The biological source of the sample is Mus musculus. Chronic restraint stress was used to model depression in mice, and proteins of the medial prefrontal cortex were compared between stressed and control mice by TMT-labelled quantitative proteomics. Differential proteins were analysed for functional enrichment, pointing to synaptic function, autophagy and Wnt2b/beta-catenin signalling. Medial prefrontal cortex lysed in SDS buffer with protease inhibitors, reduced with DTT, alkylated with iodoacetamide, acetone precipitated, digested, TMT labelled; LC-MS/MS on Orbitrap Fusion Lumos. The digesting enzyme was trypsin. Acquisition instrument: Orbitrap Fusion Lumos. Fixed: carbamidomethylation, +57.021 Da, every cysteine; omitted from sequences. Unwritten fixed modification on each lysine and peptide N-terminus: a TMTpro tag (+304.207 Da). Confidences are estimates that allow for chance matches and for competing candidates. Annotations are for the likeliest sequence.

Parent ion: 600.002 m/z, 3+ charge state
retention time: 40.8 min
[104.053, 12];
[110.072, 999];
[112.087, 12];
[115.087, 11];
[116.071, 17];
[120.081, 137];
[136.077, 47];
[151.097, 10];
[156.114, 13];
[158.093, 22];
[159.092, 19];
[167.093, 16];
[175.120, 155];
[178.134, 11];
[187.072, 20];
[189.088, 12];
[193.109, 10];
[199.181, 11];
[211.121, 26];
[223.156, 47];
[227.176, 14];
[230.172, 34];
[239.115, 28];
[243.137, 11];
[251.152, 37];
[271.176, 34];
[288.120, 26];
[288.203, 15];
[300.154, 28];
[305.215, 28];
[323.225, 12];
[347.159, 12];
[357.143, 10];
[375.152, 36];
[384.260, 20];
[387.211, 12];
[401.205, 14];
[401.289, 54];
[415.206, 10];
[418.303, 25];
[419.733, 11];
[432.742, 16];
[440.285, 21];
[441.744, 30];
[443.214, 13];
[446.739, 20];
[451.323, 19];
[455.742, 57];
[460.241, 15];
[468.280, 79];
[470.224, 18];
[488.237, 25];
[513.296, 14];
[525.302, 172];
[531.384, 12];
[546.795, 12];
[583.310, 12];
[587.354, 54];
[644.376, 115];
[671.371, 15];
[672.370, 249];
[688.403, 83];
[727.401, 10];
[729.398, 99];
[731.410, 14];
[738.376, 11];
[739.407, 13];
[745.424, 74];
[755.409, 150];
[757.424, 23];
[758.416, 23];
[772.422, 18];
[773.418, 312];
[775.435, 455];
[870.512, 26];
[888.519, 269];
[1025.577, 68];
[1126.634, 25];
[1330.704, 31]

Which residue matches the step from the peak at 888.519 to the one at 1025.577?
The step is 137.058; histidine (H) has residue mass 137.059 and matches it.

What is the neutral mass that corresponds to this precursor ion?
1796.984 Da, where the mass equals 3 times (m/z − 1.00728).

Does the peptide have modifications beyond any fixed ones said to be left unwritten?
Nope.

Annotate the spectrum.
175.120: y1
288.203: y2
401.289: y3
587.354: y5
688.403: y6
775.435: y7
888.519: y8
1025.577: y9
513.296: y9(2+)
1126.634: y10
468.280: b1
525.302: b2
672.370: b3
773.418: b4
455.742: b5(2+)
158.093: y1-17
271.176: y2-17
384.260: y3-17
671.371: y6-17
757.424: y7-18
870.512: y8-18
755.409: b4-18
446.739: b5-18(2+)
546.795: b7-18(2+)
440.285: a1
644.376: a3
745.424: a4
187.072: GE internal
189.088: ST internal
199.181: LL-28 internal
211.121: TH-28 internal
223.156: HL-28 internal
227.176: LL internal
239.115: TH internal
243.137: EL internal
251.152: HL internal
288.120: TGE internal
300.154: GEL internal
375.152: STGE internal
401.205: TGEL internal
110.072: immonium H
112.087: immonium R-17
120.081: immonium F
136.077: immonium Y
305.215: intact tag

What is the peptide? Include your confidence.
YGFTHLSTGELLR
Chance of being right: 0.99

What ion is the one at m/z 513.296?
The peak at m/z 513.296 is y9(2+): the last 9 residues (HLSTGELLR), charge 2+.

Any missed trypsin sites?
No missed cleavages.

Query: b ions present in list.
b1, b2, b3, b4 and b5.